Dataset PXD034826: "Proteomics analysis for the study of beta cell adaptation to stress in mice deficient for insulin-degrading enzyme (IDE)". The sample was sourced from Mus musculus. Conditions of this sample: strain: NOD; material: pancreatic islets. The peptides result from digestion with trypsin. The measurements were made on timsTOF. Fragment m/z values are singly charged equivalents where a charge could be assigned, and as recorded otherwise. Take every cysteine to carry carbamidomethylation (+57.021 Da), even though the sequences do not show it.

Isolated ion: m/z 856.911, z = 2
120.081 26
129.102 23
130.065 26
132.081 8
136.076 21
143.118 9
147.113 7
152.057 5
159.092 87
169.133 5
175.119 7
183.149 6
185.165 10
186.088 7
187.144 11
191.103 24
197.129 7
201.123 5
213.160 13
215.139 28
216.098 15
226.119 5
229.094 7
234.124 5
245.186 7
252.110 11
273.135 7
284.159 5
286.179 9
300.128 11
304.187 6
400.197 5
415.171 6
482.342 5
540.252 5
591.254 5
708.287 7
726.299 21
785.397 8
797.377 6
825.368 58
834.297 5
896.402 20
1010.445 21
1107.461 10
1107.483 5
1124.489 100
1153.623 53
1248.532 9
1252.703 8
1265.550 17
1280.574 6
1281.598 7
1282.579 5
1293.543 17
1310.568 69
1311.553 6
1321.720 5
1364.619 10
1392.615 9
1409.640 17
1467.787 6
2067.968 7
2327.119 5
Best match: HNCGGSLVANNWVLTA
Estimated probability: 99%
Modifications: only the fixed ones
Molecular formula: C73H113N23O23S
Calculated monoisotopic mass: 1711.8100 Da
Share of listed intensity explained: 63%
Cleavages seen: 9 of 15
Protein match: Chymotrypsin-like elastase family member 2A (Cela2a, P05208)
Taxon: Mus musculus
Neutral mass: 1711.807 Da
Cleavage: one end was not made by the enzyme
Residues whose order the peaks leave open: H1-N2, C3-L7, T15-A16
Fragment ions: 159.092: immonium W, 185.165: int(LV-CO), 186.088: int(AN), 187.144: int(LT-CO), 191.103: y2, 197.129: int(LT-H2O), 201.123: int(SL), 213.160: int(LV), 215.139: int(LT), 229.094: int(NN), 252.110: b2, 286.179: y3-H2O, 300.128: int(ANN), 304.187: y3, 400.197: int(NWV), 415.171: int(NNW), 708.287: b7-H2O, 726.299: b7, 797.377: a8, 825.368: b8, 896.402: b9, 1010.445: b10, 1107.461: b11-NH3, 1124.489: b11, 1282.579: a12, 1293.543: b12-NH3, 1310.568: b12, 1392.615: b13-NH3, 1409.640: b13